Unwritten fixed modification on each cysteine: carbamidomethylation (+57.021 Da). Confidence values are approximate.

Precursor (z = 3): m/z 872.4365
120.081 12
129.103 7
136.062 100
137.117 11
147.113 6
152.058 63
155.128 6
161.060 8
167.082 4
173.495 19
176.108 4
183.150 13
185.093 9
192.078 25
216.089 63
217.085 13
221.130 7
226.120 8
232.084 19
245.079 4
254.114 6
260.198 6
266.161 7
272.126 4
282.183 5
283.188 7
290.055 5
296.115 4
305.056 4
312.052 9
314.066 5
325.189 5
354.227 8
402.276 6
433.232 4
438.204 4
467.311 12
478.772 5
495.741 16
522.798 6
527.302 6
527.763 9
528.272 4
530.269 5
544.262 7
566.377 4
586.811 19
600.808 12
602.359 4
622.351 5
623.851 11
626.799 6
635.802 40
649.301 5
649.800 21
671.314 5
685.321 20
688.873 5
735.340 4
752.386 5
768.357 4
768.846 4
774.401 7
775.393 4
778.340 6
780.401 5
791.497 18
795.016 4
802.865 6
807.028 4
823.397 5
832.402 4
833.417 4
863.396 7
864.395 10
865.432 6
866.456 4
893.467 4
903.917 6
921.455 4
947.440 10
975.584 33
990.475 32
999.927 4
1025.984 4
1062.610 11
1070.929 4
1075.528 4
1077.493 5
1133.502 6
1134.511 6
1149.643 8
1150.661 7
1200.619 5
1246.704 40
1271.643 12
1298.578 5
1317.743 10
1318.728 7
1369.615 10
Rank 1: TDSQSVR[+10.0083]HS[+79.9663]PIAPSSPSPQVLAQK[+8.0142] (90%)
Formula: C95[13C]12H178N27[15N]6O40P
Theoretical neutral mass: 2614.2871 Da
Share of listed intensity explained: 38%
Bonds covered: 13 of 23
Protein: Inner centromere protein (INCENP, Q9NQS7)
Residues: 298-321
Organism: Homo sapiens
Neutral mass: 2614.288 Da
Order taken from the database: T1-D2, S3-H8, S9-I11, P16-S17, P18-Q19
Ion assignments: y12 1246.704 | y9 975.584 | b9-H3PO4 990.475 | b11++ 649.800 | b12++ 685.321 | y7 791.497 | b9-H3PO4++ 495.741 | b2 217.085 | y4 467.311 | b11-H3PO4++ 600.808 | b12-H3PO4 1271.643 | y1-H2O 137.117 | y12++ 623.851 | y10 1062.610 | b12 1369.615 | y13 1317.743 | y3 354.227 | y11 1149.643 | y2 283.188 | y11 M+1 1150.661 | y2-NH3 266.161 | y13 M+1 1318.728 | b10-H3PO4++ 544.262 | y10-H2O++ 522.798 | y1 155.128 | b17-H2O++ 903.917 | internal PSS-H2O 254.114 | internal PIA 282.183 | internal PQV 325.189 | b11-H3PO4 1200.619 | b11 1298.578 | p-H2O+++ 866.456 | b14-H2O++ 768.357 | b8 921.455 | b14-NH3++ 768.846 | internal PSS 272.126 | a8 893.467 | y5 566.377

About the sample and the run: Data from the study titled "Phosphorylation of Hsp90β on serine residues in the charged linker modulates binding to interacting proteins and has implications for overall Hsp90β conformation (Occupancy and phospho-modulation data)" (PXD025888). Species: Homo sapiens. Instrument used: Orbitrap Fusion.